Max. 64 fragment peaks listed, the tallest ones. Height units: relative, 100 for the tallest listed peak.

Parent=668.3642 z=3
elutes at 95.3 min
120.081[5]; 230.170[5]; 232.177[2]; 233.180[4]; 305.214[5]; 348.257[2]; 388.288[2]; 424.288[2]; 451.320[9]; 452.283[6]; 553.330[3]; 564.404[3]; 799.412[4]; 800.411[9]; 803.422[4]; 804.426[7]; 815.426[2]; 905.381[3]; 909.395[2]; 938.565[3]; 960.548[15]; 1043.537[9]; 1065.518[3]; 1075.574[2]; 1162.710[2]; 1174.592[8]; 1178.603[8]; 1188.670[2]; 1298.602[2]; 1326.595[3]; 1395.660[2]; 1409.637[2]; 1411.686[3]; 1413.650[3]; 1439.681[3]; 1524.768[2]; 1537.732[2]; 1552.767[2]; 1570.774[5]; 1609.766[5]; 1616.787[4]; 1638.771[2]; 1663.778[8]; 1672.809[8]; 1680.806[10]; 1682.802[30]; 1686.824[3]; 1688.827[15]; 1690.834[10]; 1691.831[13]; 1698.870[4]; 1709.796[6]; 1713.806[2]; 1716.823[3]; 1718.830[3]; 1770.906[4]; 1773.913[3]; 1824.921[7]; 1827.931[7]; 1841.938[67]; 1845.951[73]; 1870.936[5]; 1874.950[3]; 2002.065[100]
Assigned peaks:
immonium F 120.081
cleaved tag 305.214
a1 424.288
y1 451.320
b1 452.283
b2 553.330
y2 564.404
b4 815.426
y5 938.565
b6 1065.518
y6 1075.574
a8 1298.602
b8 1326.595
a9 1411.686
b9 1439.681
a10 1524.768
b10 1552.767
Top hit: (tmtpro)-FTDFIDTC(cam)LIK(tmtpro), carrying a sodium ion in place of a proton (+21.982 Da) at an undetermined site, probability 0.40
Measured neutral mass: 2002.071 Da

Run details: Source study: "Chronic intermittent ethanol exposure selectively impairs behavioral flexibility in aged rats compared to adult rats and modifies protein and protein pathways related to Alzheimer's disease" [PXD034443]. The sample was prepared from Rattus norvegicus. The sample: material: hippocampus; time: aged (70 weeks old at start); tmt mix: ethanol gavage and water gavage rats; fraction: 11. Digestion: trypsin. Note that the instrument was Q Exactive HF.